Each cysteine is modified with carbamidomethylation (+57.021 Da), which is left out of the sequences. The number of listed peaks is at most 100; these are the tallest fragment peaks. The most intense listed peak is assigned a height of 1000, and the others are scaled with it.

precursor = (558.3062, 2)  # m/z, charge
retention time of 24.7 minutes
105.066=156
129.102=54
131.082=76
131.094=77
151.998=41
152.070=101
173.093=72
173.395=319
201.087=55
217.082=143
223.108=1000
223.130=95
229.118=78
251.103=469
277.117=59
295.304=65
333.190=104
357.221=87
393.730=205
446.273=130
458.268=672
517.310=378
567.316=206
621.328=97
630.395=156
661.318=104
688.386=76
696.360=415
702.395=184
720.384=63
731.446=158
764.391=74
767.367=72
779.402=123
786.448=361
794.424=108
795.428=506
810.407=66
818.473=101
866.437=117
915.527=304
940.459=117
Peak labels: y3 333.19 | y4 446.27 | y5 517.31 | y6 630.40 | y7 731.45 | y8 818.47 | y9 915.53 | y9^2 458.27 | b2 201.09 | y7-H2O^2 357.22 | a2 173.09
Top hit: EAPSTLAITGR
Assignment confidence: very strong
Modified residues: none
Chemical formula: C47H82N14O17
Calculated mass: 1114.5982 Da
Explained intensity: 28%
Protein match: UTP--glucose-1-phosphate uridylyltransferase (gtaB, A0A0D8FWZ8)
Protein's organism: Ferrimicrobium acidiphilum
Specificity: one end was not made by the enzyme
Residues the ladder does not order: E1-A2, T9-R11

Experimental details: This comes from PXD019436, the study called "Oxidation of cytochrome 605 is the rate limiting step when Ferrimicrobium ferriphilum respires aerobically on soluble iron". Origin (species): Ferrimicrobium acidiphilum DSM 19497. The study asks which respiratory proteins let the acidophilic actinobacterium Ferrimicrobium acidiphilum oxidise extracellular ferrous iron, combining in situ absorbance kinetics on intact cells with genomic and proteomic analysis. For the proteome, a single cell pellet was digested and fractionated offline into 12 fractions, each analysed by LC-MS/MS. Experimental condition: run type: fraction series; strain: DSM 19497; material: cells; fraction: basic reverse phase fraction 06. Proteolysis: trypsin. Tandem mass spectra were obtained on Orbitrap Fusion by means of HCD fragmentation.